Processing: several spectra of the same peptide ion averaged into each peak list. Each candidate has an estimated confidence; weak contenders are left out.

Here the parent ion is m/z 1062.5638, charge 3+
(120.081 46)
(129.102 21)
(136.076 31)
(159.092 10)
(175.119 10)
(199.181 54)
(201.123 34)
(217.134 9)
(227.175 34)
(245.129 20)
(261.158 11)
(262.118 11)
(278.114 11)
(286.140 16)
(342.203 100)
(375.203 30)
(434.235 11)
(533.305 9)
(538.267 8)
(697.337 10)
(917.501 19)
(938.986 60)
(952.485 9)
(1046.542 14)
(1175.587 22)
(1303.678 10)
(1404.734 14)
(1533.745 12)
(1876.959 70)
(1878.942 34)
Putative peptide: LLDIGFYNFLIPFVETKEEAELAVASTR
Reliability: 90%
PTMs: none
Chemical formula: C149H229N33O44
Monoisotopic mass: 3184.6696 Da
Explained intensity: 84%
Bond coverage: 12 of 27
From protein: 5-keto-4-deoxy-D-glucarate aldolase (garL, P23522)
Residues: 87-114
Species: Escherichia coli
Order not shown by the fragments: I4-I11, P12-V14, A20-A23, A25-T27
Matched peaks:
- 342.203: b3+
- 1876.959: y17+
- 938.986: y17++
- 199.181: a2+
- 120.081: imm. F
- 227.175: b2+
- 136.076: imm. Y
- 375.203: int NFL
- 1175.587: y11+
- 245.129: int PF
- 917.501: y9+
- 286.140: int DIG
- 1046.542: y10+
- 1404.734: y13+
- 1533.745: y14+
- 278.114: int YN
- 261.158: int FL
- 434.235: y4+
- 262.118: int NF
- 1303.678: y12+
- 175.119: y1+
- 217.134: int PF-CO
- 533.305: y5+
- 538.267: int YNFL

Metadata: The sample comes from Escherichia coli. Peptides were fragmented with HCD.